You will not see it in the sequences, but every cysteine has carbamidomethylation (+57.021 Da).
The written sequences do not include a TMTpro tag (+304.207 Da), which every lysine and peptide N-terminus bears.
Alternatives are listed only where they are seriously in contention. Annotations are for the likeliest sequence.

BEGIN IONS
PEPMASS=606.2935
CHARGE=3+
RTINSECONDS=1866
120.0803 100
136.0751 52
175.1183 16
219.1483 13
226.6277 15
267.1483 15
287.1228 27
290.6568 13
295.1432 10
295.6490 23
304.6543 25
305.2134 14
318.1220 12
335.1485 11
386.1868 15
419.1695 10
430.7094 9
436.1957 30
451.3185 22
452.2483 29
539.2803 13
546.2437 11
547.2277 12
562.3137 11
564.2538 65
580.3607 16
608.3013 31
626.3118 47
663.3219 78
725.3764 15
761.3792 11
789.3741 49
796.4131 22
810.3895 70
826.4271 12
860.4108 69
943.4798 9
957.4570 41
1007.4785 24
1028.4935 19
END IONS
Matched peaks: 175.1183 -> y_1; 335.1485 -> y_2; 436.1957 -> y_3; 564.2538 -> y_4; 663.3219 -> y_5; 810.3895 -> y_6; 957.4570 -> y_7; 1028.4935 -> y_8; 452.2483 -> b_1; 539.2803 -> b_2; 626.3118 -> b_3; 789.3741 -> b_4; 860.4108 -> b_5; 1007.4785 -> b_6; 318.1220 -> y_2-NH3; 419.1695 -> y_3-NH3; 546.2437 -> y_4-H2O; 547.2277 -> y_4-NH3; 562.3137 -> b_3-CH4SO; 608.3013 -> b_3-H2O; 725.3764 -> b_4-CH4SO; 796.4131 -> b_5-CH4SO; 943.4798 -> b_6-CH4SO; 761.3792 -> a_4; 267.1483 -> internal FF-CO; 295.1432 -> internal FF; 120.0803 -> imm. F; 136.0751 -> imm. Y; 305.2134 -> intact tag
Matches:
#1 M[Oxidation]SSYAFFVQTCR - 99%
Mods: oxidation on M1
Monoisotopic mass: 1815.8609 Da
Mass error: -1.2 ppm
Cleavages seen: 11 of 11
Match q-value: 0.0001
Precursor neutral mass: 1815.859 Da
Residues whose order the peaks leave open: none

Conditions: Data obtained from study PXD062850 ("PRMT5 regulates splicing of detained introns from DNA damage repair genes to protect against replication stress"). Origin (species): Homo sapiens. Protease for the digest: trypsin. Peptides were fragmented with HCD and the spectra were recorded on Orbitrap Eclipse.